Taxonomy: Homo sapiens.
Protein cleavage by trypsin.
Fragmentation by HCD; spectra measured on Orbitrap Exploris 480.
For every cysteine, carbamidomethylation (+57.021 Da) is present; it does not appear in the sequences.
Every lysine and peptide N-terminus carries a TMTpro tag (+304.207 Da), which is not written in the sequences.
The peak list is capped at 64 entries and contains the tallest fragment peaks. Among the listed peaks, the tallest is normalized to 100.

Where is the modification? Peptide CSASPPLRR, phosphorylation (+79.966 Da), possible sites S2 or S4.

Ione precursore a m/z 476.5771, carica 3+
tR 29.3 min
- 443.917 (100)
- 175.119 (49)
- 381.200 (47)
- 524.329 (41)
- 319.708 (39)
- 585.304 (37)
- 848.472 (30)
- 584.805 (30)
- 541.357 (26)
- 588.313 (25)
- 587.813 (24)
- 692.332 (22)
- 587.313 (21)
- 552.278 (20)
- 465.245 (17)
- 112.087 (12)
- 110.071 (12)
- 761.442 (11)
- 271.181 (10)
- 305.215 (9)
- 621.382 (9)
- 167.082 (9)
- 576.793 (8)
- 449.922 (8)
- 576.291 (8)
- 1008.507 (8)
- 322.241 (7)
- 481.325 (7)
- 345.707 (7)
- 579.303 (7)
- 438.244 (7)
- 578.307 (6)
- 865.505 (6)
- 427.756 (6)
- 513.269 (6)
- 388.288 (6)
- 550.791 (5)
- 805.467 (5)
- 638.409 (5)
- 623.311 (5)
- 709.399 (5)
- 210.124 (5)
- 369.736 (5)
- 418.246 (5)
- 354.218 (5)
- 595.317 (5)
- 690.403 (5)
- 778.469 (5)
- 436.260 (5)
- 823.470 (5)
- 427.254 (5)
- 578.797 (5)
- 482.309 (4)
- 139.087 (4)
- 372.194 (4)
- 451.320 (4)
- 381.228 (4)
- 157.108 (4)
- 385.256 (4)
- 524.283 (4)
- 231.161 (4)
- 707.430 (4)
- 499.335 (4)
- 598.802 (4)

site: S4 | peptide: CSAS[Phospho]PPLRR. Agreement with b2 at 552.278 and b3 at 623.311 is found for S4 but not for S2.

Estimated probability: 0.99
Fragment annotation: 112.09 = imm R-NH3, 157.11 = y1-H2O, 175.12 = y1, 271.18 = y4 2+, 305.22 = tag ion, 319.71 = y5 2+, 354.22 = y6-H3PO4 2+, 443.92 = prec-H3PO4 3+, 465.25 = b1, 524.28 = a2, 524.33 = y4-NH3, 541.36 = y4, 552.28 = b2, 595.32 = a3, 621.38 = y5-NH3, 623.31 = b3, 638.41 = y5, 692.33 = b4-H3PO4, 707.43 = y6-H3PO4, 778.47 = y7-H3PO4, 865.51 = y8-H3PO4